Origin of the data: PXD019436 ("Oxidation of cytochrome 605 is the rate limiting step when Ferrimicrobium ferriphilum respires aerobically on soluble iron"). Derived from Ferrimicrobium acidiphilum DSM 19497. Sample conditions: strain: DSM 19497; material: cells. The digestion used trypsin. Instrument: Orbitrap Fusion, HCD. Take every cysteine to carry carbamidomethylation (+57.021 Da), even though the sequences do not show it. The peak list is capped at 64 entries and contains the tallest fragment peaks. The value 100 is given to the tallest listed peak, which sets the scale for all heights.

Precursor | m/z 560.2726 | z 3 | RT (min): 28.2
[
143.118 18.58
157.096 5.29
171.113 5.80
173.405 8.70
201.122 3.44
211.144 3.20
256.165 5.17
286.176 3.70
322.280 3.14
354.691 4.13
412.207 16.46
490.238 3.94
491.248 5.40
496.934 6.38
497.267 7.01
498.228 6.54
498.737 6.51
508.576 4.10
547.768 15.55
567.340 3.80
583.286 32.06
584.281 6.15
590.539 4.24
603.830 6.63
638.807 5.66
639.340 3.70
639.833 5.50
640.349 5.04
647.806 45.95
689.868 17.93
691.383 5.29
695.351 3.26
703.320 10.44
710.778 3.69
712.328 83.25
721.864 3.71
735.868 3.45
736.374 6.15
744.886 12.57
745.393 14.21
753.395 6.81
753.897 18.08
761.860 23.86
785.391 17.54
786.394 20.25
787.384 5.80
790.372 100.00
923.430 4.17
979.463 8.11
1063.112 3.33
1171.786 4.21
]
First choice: VGVEEAVGDDREFTR, 0.99
Modifications: none
Formula: C70H111N21O27
Calculated mass: 1677.7958 Da
Mass error: +0.1 ppm
Matched intensity: 60%
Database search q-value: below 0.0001
Organism: Ferrimicrobium acidiphilum
Precursor neutral mass: 1677.796 Da
Assigned peaks:
- internal-AV-28, 143.118
- b2, 157.096
- internal-AV, 171.113
- b3, 256.165
- y5(2+), 354.691
- y6(2+), 412.207
- y8(2+), 498.228
- y9(2+), 547.768
- y10(2+), 583.286
- y11-18(2+), 638.807
- y11(2+), 647.806
- y12-18(2+), 703.320
- y12(2+), 712.328
- y13(2+), 761.860
- y14(2+), 790.372